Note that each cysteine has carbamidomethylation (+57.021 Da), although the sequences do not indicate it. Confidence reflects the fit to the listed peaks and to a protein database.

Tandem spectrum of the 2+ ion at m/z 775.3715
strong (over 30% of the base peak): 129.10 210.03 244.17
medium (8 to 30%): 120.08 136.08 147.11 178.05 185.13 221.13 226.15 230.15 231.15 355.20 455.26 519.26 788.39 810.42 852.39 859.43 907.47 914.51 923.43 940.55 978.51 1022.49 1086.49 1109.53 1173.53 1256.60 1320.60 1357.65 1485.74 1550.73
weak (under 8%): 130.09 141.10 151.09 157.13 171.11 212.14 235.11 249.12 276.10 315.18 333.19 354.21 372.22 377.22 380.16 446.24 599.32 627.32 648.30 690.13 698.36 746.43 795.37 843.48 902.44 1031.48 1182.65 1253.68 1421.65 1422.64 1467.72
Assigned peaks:
mz,ion
147.11,y1 +K
244.17,y2 +P
372.22,y3 +Q
519.26,y4 +M(+15.99)
648.30,y5 +E
795.37,y6 +F
852.39,y7 +G
923.43,y8 +A
1086.49,y9 +Y
1173.53,y10 +S
1320.60,y11 +F
1421.65,y12 +T
230.15,b2 +KT
377.22,b3 +F
627.32,b5 +SY
698.36,b6 +A
902.44,b8 +GF
1031.48,b9 +E
129.10,y1-18
130.09,y1-17
226.15,y2-18
354.21,y3-18
355.20,y3-17
455.26,y4-64
788.39,y7-64
859.43,y8-64
1022.49,y9-64
1109.53,y10-64
1256.60,y11-64
1357.65,y12-64
212.14,b2-18
446.24,b4-18
599.32,a5
120.08,imm. F
136.08,imm. Y
Candidate: KTFSYAGFEM(+15.99)QPK
Match probability: 0.99
Could also be: none
Mods: oxidation on M10 | Elemental formula: C71H104N16O21S | Mass error: +0.1 ppm | Backbone bonds with an ion: 12 of 12 | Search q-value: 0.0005 | Precursor neutral mass: 1548.728 Da | Order not shown by the fragments: none

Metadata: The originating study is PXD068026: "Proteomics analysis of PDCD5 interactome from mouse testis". The analysed material came from Mus musculus. Digestion: trypsin. The measurements were made on Q Exactive Plus. Fragment m/z values are singly charged equivalents where a charge could be assigned, and as recorded otherwise.